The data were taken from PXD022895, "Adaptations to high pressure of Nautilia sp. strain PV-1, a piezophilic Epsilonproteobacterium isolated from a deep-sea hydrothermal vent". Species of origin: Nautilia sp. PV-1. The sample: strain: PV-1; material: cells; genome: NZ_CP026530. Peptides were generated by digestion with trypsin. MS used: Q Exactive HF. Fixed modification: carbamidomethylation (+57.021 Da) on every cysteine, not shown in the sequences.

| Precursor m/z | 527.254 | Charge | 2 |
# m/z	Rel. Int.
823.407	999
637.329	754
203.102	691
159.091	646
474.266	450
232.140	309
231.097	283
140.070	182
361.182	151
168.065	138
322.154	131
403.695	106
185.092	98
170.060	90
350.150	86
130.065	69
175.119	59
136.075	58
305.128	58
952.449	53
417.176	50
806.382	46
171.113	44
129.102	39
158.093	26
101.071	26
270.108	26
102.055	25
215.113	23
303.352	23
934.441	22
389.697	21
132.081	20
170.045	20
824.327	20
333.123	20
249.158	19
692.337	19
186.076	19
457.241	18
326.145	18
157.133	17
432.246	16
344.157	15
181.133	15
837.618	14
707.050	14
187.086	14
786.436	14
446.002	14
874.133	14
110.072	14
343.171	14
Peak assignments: 175.119 y1 +R, 232.140 y2 +G, 361.182 y3 +E, 474.266 y4 +L, 637.329 y5 +Y, 823.407 y6 +W, 952.449 y7 +E, 231.097 b2 +TE, 417.176 b3 +W, 158.093 y1-NH3, 215.113 y2-NH3, 343.171 y3-H2O, 344.157 y3-NH3, 457.241 y4-NH3, 806.382 y6-NH3, 403.695 y6-NH3²⁺, 934.441 y7-H2O, 203.102 a2, 322.154 int(WY-CO), 350.150 int(WY), 102.055 E immonium, 136.075 Y immonium, 159.091 W immonium
Best candidate: TEWYLEGR
Confidence: 0.99
Also possible: none close
PTMs: none; Formula: C48H68N12O15; Intensity explained: 82%; Backbone bonds with an ion: 7 of 7; Measured neutral mass: 1052.493 Da